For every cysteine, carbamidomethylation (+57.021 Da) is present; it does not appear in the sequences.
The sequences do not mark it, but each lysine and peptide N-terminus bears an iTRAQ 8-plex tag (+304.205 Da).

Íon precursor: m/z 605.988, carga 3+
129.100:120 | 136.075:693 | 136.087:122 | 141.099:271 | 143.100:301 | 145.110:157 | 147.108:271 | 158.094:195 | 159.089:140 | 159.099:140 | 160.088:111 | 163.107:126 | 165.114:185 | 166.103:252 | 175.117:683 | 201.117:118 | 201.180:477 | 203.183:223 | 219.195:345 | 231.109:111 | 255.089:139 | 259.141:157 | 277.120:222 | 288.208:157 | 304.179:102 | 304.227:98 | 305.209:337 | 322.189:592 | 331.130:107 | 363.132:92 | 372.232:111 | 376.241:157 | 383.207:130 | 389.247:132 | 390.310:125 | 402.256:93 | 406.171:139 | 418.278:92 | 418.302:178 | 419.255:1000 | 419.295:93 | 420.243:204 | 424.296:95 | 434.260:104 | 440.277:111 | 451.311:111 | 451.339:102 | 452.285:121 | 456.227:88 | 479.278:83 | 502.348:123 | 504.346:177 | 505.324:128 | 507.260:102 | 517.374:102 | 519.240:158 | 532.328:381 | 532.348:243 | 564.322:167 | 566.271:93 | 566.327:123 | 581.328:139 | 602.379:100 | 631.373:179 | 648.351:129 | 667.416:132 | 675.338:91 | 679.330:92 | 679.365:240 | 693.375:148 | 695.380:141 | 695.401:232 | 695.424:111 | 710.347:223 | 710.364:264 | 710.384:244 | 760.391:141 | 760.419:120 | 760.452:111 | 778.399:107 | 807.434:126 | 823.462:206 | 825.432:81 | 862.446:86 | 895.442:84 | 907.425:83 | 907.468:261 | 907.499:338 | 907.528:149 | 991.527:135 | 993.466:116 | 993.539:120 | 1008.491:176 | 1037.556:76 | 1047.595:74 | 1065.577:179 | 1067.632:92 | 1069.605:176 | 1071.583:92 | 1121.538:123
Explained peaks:
* 175.117 = y1 +R
* 322.189 = y2 +F
* 1008.491 = y8
* 1121.538 = y9 +I
* 419.255 = b1 +N
* 532.348 = b2 +L
* 695.401 = b3 +Y
* 158.094 = y1-NH3
* 304.179 = y2-H2O
* 504.346 = a2
* 667.416 = a3
* 136.075 = Y immonium
Hits:
#1 NLYINSELQDFR, probability 98%
Modified residues: only the fixed ones | Intensity explained: 24% | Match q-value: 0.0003 | Source protein: Slit guidance ligand 2 (SLIT2, A0ABI7Y689) | Position in protein: 1337-1348 | Neutral mass: 1814.942 Da

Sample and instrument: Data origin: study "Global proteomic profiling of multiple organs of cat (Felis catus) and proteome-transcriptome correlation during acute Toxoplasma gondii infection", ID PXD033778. Organism of origin: Felis catus. The sample: time: 7 days post-infection. The digesting enzyme was trypsin. MS used: TripleTOF 5600.